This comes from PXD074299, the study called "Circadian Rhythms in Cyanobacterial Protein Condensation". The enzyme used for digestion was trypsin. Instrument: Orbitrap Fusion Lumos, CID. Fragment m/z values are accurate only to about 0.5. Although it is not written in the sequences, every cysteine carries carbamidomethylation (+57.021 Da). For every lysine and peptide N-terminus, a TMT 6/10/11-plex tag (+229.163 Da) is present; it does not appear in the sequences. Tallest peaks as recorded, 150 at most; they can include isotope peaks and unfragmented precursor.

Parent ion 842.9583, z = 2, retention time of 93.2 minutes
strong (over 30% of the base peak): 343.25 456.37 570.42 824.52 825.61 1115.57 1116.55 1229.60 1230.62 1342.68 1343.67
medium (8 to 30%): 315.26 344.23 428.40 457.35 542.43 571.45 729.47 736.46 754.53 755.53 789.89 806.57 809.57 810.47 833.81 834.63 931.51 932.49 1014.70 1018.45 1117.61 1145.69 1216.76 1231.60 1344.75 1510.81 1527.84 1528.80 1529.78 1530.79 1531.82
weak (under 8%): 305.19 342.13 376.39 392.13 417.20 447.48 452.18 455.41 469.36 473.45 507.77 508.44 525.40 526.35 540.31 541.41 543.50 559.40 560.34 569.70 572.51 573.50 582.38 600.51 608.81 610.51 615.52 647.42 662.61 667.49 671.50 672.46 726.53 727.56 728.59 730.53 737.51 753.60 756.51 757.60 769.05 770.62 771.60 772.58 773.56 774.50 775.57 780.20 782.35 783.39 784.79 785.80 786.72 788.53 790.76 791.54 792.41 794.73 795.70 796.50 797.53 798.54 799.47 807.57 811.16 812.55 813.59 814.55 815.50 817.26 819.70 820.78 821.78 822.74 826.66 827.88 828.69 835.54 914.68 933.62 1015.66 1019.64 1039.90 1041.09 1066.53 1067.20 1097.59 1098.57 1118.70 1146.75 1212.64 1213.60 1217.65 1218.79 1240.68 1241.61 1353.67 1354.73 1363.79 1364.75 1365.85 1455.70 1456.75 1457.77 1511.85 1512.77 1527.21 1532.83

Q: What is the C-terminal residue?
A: R, arginine.

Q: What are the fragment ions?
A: y9 1115.57; y10 1229.60; b3 570.42; y9 iso1 1116.55; b1 343.25; y11 1342.68; b2 456.37; y10 iso1 1230.62; y11 iso1 1343.67; b5 754.53; y7 931.51; a1 315.26; b3 iso1 571.45; parent-H2O++ 833.81; b2 iso1 457.35; a3 542.43; b9 1216.76; y7 iso1 932.49; b11 1510.81; b5 iso1 755.53; a2 428.40; b8 1145.69; b7 1014.70; b5-H2O 736.46; y8 1018.45; b9 iso1 1217.65; y8 iso1 1019.64; b10 1363.79; b10 iso1 1364.75; y4 540.31; y9-NH3 1098.57; b4 667.49; y5 671.50; b11 iso1 1511.85; a5 726.53; y9-H2O 1097.59; y3 469.36; b7 iso1 1015.66; b8 iso1 1146.75; y2-NH3 305.19; y5 iso1 672.46; y4 iso1 541.41

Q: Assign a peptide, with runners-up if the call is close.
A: LINPSPYMAFFR
ID confidence: almost certain, 99%
Also possible: none found